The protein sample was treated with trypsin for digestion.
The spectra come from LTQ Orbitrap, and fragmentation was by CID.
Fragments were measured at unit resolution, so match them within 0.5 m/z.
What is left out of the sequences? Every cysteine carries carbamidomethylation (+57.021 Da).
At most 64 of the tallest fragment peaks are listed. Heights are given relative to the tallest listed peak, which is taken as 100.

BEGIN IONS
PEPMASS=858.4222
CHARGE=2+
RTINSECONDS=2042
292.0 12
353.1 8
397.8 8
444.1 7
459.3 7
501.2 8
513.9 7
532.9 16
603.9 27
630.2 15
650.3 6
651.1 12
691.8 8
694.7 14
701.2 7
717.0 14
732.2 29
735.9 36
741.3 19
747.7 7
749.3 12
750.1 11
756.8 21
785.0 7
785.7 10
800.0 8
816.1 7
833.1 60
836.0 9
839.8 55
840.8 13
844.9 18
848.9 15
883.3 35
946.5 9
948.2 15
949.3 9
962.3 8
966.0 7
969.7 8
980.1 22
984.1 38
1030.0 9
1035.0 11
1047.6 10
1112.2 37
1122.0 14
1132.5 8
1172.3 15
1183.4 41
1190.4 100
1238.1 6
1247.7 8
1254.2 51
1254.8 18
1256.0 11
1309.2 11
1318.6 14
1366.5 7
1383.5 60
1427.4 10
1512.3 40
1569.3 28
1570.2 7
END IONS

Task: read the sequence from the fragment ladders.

The neutral mass is 1714.830 Da for the 2+ precursor at m/z 858.4222.

Beginning at water plus a proton (19.018), read the y ions from the C-terminus:
y? 532.9: +513.9 = a gap of unknown composition
y? 603.9: +71.0 = A
y? 732.2: +128.3 = K/Q
y? 833.1: +100.9 = T
y? 980.1: +147.0 = F
y? 1190.4: +210.3 = possibly L/I + P (order not shown)
y? 1318.6: +128.2 = K/Q
Step from the final y ion to the whole peptide (MH+): 397.2 = a gap of unknown composition

From the N-terminus, the b series, with one proton (1.007) as its origin:
b? 397.8: +396.8 = a gap of unknown composition
b? 735.9: +338.1 = a gap of unknown composition
b? 883.3: +147.4 = F
b? 984.1: +100.8 = T
b? 1112.2: +128.1 = K/Q
b? 1183.4: +71.2 = A
b? 1254.2: +70.8 = A
b? 1383.5: +129.3 = E
b? 1512.3: +128.8 = E
b? 1569.3: +57.0 = G
Step from the final b ion to the whole peptide (MH+ - H2O): 128.5 = K/Q

These steps get as far as [396.8](K/Q)[210.3]FT(K/Q)AAEEG(K/Q), leaving the gaps open.

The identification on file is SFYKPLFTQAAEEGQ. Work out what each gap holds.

396.8: SFY, 397.164 by calculation
210.3: PL, 210.137 by calculation
The peptide's calculated mass is 1714.820 Da.

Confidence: 99%
Identified fragments: 397.8 = b3 | 532.9 = y5 | 603.9 = y6 | 732.2 = y7 | 735.9 = b6 | 741.3 = y13++ | 756.8 = b13++ | 785.0 = b14++ | 816.1 = y8-NH3 | 833.1 = y8 | 883.3 = b7 | 966.0 = b8-H2O | 980.1 = y9 | 984.1 = b8 | 1112.2 = b9 | 1172.3 = y11-H2O | 1183.4 = b10 | 1190.4 = y11 | 1254.2 = b11 | 1318.6 = y12 | 1366.5 = b12-NH3 | 1383.5 = b12 | 1512.3 = b13 | 1569.3 = b14 | 1570.2 = b14 M+1